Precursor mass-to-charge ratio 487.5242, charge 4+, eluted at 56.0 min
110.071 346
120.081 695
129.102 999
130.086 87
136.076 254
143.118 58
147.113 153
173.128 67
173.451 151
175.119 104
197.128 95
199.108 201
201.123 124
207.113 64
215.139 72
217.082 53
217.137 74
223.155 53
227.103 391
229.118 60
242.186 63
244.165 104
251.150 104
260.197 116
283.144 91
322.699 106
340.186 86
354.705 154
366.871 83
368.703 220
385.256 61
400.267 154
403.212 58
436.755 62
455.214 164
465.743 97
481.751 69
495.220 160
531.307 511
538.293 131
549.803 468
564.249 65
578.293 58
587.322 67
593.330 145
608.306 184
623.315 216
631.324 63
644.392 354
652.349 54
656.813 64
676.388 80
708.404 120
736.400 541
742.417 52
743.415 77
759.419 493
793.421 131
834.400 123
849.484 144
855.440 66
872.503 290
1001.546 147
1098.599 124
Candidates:
1. LKDELHIPEIDLMRPK (98%)
Molecular formula: C87H147N23O25S; Error: +0.9 ppm; Matched intensity: 66%; Cleavages seen: 11 of 15; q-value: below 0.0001; Protein: Anthranilate synthase component 1 (trpE, A0AA86AKP1); Order not shown by the fragments: L1-K2, D3-H6
Explained peaks: 129.102: y1-H2O; 736.400: b6; 531.307: y4; 759.419: y6; 549.803: y9^2; 227.103: int. PE; 644.392: y5; 110.071: H immonium; 872.503: y7; 368.703: b6^2; 199.108: int. PE-CO; 455.214: int. PEID; 495.220: int. DELH; 400.267: y3; 147.113: y1; 1001.546: y8; 849.484: b7; 538.293: b9^2; 201.123: int. ID-CO; 1098.599: y9; 708.404: a6; 322.699: y5^2; 251.150: int. LH; 244.165: y2; 130.086: y1-NH3; 340.186: b3-NH3; 366.871: y9^3; 242.186: b2; 436.755: y7^2; 229.118: int. ID; 652.349: b11^2; 223.155: int. LH-CO

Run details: Species listed for the study: Sulfurospirillum multivorans and Sulfurospirillum cavolei NBRC 109482. Recorded for this sample: material: cells; extract: crude extract, short SDS gel cleanup. Protease: trypsin. Acquisition details: instrument Orbitrap Fusion, fragmentation HCD.